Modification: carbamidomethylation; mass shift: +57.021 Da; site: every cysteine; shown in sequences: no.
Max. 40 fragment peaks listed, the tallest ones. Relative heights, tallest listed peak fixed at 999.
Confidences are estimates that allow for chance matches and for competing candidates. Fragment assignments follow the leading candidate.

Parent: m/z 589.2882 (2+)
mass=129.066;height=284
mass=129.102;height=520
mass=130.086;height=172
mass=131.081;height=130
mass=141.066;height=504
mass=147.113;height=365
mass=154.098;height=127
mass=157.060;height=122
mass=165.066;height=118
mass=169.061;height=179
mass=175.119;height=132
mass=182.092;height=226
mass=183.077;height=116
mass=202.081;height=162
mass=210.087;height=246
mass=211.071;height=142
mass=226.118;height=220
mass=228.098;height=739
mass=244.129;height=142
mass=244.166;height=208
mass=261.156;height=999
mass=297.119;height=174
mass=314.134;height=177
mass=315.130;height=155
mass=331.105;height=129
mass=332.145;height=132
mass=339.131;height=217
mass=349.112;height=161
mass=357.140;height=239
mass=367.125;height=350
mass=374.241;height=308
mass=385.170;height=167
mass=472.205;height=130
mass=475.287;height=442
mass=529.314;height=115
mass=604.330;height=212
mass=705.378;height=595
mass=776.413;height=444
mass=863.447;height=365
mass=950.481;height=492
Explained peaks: y1 +K (147.113), y2 +N (261.156), y3 +I (374.241), y4 +T (475.287), y5 +E (604.330), y6 +T (705.378), y7 +A (776.413), y8 +S (863.447), y9 +S (950.481), b2 +(+42.01)-AN (228.098), b3 +S (315.130), y1-H2O (129.102), y1-NH3 (130.086), y2-NH3 (244.129), b2-H2O (210.087), b2-NH3 (211.071), b3-H2O (297.119), internal-NS (202.081), internal-TET-H2O (314.134), internal-TET (332.145)
Putative IDs: {"(+42.01)-ANSSATETINK": "99%"}
Theoretical neutral mass: 1176.5622 Da
Precursor error: -0.3 ppm
Intensity explained: 64%
Bonds covered: 9 of 10
From protein: Desmoplakin (DSP, P15924)
Taxon: Homo sapiens
Measured neutral mass: 1176.562 Da
Residues whose order the peaks leave open: A1-N2

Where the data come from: The sample under study is from Homo sapiens. Proteolysis: trypsin. The method of fragmentation was HCD.